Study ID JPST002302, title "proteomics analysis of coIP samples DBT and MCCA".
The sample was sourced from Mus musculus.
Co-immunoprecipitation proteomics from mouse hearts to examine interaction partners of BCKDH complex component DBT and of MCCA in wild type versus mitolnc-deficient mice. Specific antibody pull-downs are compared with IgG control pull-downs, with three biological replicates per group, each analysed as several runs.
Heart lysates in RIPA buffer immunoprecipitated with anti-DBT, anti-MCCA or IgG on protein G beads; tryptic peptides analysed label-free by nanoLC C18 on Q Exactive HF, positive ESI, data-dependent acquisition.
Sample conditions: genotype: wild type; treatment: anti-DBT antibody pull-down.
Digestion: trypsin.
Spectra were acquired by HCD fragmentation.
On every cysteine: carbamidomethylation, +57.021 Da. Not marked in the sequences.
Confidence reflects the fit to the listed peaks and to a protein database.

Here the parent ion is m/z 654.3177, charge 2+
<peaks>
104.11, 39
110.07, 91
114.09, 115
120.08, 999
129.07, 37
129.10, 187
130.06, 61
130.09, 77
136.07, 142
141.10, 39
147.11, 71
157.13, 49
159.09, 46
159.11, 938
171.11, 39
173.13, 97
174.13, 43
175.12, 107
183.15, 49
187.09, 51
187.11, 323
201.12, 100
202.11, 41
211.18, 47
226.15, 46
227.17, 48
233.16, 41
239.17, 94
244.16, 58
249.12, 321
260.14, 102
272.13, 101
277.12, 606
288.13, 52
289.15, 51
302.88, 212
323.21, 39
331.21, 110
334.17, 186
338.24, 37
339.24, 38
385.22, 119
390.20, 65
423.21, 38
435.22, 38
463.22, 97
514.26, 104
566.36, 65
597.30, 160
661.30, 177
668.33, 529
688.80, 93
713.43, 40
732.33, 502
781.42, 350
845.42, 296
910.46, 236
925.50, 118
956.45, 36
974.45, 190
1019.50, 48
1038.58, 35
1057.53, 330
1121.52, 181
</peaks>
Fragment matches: 120.08 [immonium F], 159.11 [a2], 175.12 [y1], 187.11 [b2], 249.12 [int FE-CO], 272.13 [y2], 277.12 [int FE], 334.17 [b3], 385.22 [y3], 390.20 [int FEI], 423.21 [y7++], 435.22 [a4], 463.22 [b4], 514.26 [y4], 597.30 [y5-CH4SO], 661.30 [y5], 668.33 [y6-CH4SO], 732.33 [y6], 781.42 [y7-CH4SO], 845.42 [y7], 910.46 [y8-CH4SO], 956.45 [y8-H2O], 974.45 [y8], 1057.53 [y9-CH4SO], 1121.52 [y9]
Top hit: SVFEIAM(ox)ELN(-nh3)R [0.75]; something unlisted [0.25]